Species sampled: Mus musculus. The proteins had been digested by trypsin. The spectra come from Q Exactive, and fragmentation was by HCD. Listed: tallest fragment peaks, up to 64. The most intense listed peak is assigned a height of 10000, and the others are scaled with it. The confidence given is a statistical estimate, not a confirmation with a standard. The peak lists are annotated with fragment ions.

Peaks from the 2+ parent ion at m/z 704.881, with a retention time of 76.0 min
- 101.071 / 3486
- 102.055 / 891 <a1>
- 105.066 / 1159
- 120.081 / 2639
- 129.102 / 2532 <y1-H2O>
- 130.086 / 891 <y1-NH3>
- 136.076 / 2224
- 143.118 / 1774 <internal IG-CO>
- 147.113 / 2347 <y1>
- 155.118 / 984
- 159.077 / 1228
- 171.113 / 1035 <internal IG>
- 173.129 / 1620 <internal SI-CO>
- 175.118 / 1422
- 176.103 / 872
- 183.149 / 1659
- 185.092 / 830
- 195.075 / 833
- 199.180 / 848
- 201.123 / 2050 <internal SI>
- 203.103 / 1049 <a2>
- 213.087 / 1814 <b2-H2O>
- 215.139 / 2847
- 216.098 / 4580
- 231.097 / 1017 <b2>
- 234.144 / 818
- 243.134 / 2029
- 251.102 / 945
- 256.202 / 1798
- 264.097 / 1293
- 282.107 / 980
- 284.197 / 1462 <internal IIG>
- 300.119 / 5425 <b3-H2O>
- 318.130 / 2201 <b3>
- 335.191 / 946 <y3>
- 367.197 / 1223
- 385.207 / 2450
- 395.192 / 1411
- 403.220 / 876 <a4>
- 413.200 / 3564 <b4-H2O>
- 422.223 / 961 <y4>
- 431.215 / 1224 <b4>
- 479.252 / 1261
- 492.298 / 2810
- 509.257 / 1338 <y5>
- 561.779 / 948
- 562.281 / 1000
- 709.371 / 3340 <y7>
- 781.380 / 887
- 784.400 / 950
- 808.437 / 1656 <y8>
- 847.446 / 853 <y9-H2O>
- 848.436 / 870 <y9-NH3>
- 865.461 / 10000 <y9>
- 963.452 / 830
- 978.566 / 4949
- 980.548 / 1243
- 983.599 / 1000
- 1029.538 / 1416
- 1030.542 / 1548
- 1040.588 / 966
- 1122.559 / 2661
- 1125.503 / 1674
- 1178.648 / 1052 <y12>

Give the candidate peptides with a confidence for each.
ETSIIGVSLSSSTK
Estimated confidence: firm, 99%

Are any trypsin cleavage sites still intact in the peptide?
None.

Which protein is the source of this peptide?
Quinone oxidoreductase (Cryz, P47199), residues 265 to 278.

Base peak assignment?
Ion: y9. m/z: 865.461. Corresponds to the last 9 residues (GVSLSSSTK), charge 1+.

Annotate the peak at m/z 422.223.
The peak at m/z 422.223 is assigned to y4, which represents the last 4 residues (SSTK), charge 1+.